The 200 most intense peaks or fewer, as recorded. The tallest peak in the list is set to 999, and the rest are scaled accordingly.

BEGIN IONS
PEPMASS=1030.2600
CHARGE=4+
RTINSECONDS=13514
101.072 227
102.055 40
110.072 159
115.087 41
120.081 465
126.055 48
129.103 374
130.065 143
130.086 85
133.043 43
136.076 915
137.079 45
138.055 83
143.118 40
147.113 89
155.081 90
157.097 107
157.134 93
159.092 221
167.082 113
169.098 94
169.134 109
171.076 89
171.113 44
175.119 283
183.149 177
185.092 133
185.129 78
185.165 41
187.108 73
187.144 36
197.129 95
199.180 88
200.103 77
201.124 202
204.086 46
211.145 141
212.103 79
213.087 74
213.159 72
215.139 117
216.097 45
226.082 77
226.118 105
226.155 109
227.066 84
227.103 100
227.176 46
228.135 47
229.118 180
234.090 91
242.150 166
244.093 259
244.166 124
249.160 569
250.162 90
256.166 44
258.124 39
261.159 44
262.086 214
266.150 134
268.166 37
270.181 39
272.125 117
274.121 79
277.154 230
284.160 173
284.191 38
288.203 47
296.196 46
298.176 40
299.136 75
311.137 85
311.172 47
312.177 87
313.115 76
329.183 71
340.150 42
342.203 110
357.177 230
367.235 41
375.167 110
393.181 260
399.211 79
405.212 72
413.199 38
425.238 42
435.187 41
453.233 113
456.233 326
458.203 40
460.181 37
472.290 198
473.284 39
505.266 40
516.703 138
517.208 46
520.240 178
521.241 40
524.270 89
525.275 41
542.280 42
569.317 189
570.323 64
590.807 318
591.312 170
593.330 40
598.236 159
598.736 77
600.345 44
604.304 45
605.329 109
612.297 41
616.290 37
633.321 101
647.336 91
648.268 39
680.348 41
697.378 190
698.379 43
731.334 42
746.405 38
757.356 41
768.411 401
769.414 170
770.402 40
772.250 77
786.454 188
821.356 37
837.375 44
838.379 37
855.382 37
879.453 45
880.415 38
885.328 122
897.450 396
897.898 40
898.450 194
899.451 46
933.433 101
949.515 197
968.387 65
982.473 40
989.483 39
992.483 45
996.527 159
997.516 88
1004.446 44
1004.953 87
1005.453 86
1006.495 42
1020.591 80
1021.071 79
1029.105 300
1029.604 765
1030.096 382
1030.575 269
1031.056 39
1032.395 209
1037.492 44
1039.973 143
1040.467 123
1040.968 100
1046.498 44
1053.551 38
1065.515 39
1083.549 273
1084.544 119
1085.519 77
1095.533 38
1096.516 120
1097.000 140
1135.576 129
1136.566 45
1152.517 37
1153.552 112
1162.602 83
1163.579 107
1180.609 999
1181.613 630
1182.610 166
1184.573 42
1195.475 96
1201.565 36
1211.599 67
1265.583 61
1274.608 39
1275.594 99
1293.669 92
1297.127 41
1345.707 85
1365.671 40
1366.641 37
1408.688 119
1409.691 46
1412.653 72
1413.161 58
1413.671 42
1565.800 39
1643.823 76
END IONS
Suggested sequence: YLQDLLAWVEENQHRVDGAEWGVDLPSVEAQLGSHR selected as M+1
Match probability: 85%
Close rivals: none in contention
Chemical formula: C182H274N52O58 | Monoisotopic mass: 4116.0090 Da | Protein's organism: Homo sapiens | Neutral mass: 4117.011 Da (M+1 peak) | Order not fixed by the main ion series: Y1-L2, A7-L25
Assigned peaks: 175.119 y1 | 312.177 y2 | 399.211 y3 | 456.233 y4 | 569.317 y5 | 697.378 y6 | 768.411 y7 | 897.450 y8 | 996.527 y9 | 1083.549 y10 | 542.280 y10²⁺ | 1180.609 y11 | 590.807 y11²⁺ | 277.154 b2 | 405.212 b3 | 520.240 b4 | 633.321 b5 | 746.405 b6 | 680.348 y6-NH3 | 879.453 y8-H2O | 1162.602 y11-H2O | 1163.579 y11-NH3 | 989.483 b16-NH3²⁺ | 249.160 a2 | 605.329 a5 | 244.093 DGA internal | 266.150 PSV-H2O internal | 272.125 VDG internal | 284.160 PSV internal | 298.176 LPS internal | 342.203 DLL internal | 357.177 LQD internal | 425.238 VDLP internal | 458.203 WGVD internal | 612.297 PSVEAQ internal | 101.072 immonium Q | 102.055 immonium E | 110.072 immonium H | 136.076 immonium Y | 159.092 immonium W | 137.079 immonium Y iso1 | 250.162 a2 iso1 | 521.241 b4 iso1 | 570.323 y5 iso1 | 591.312 y11²⁺ iso1 | 698.379 y6 iso1 | 769.414 y7 iso1 | 898.450 y8 iso1 | 899.451 y8 iso2 | 1084.544 y10 iso1 | 1181.613 y11 iso1 | 1182.610 y11 iso2

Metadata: Source species: Homo sapiens. Experimental condition: material: peripheral blood mononuclear cells; treatment: inflammatory stimulation plus dexamethasone; extract: nuclear proteins; method: Q Exactive LC-MS/MS. The protease here was trypsin. Fragmentation = HCD.